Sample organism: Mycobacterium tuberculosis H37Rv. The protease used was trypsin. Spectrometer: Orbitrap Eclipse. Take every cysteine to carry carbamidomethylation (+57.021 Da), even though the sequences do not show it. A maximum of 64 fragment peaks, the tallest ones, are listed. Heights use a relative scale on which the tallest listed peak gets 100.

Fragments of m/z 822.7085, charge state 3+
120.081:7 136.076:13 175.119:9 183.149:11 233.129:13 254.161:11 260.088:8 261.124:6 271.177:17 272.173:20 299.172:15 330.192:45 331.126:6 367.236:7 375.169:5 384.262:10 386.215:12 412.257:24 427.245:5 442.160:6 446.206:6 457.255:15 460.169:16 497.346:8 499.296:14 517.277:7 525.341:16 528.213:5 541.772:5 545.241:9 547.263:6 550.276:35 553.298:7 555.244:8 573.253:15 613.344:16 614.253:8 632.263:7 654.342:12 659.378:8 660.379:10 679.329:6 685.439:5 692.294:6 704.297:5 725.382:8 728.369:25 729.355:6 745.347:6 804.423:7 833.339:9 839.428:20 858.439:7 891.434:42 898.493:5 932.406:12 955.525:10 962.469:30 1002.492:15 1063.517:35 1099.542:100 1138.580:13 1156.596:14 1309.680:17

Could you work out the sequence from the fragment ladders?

Precursor neutral mass is 2465.104 Da (m/z 822.7085, charge state 3+).

y ladder as read from the C-terminus, with water plus a proton (19.018) as the base:
y1 175.119: +156.101 = R
y2 272.173: +97.054 = P
y3 386.215: +114.042 = N
y4 499.296: +113.081 = L/I
y5 613.344: +114.048 = N
y6 728.369: +115.025 = D
y7 891.434: +163.065 = Y
y8 962.469: +71.035 = A
y9 1063.517: +101.048 = T
Subtract the last y ion from the whole peptide (MH+): 1402.59 = a gap, left open

Reading from the N-terminal end, the b series starts at a proton (1.007):
b? 260.088: +259.081 = maybe C(+57.02) + V, or M + Q; order not shown
b? 331.126: +71.038 = A
b? 460.169: +129.043 = E
b? 573.253: +113.084 = L/I
b? 704.297: +131.044 = M
b? 833.339: +129.042 = E
b? 932.406: +99.067 = V

Joining the ladders at b 932.406 and y 1063.517: 471.20 = a gap, left open

Together the steps give [259.081 Da]AELMEV[471.20 Da]TAYDNLNPR, with each open stretch written as its mass. Leu and Ile weigh the same, so both are written L.

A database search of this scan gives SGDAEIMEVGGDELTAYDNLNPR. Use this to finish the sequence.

259.081: SGD, 259.080 by calculation
471.20: GGDEL, 471.197 by calculation
Whole peptide: calculated 2465.102 Da, measured 2465.104.

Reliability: firm
Peak assignments: 136.076 is imm. Y, 175.119 is y1, 254.161 is y2-H2O, 260.088 is b3, 272.173 is y2, 331.126 is b4, 386.215 is y3, 442.160 is b5-H2O, 460.169 is b5, 499.296 is y4, 555.244 is b6-H2O, 573.253 is b6, 613.344 is y5, 704.297 is b7, 728.369 is y6, 833.339 is b8, 891.434 is y7, 932.406 is b9, 962.469 is y8, 1063.517 is y9
Further peaks fit a co-eluting peptide: AGGILISGSAAGNSPIPYNATYAATK/3 at m/z 822.43, with 299.172 is b4, 412.257 is b5, 525.341 is b6, 553.298 is y5, 725.382 is y7, 839.428 is y8, 955.525 is b12, 1002.492 is y9, 1099.542 is y10, 1156.596 is b14, 1309.680 is y12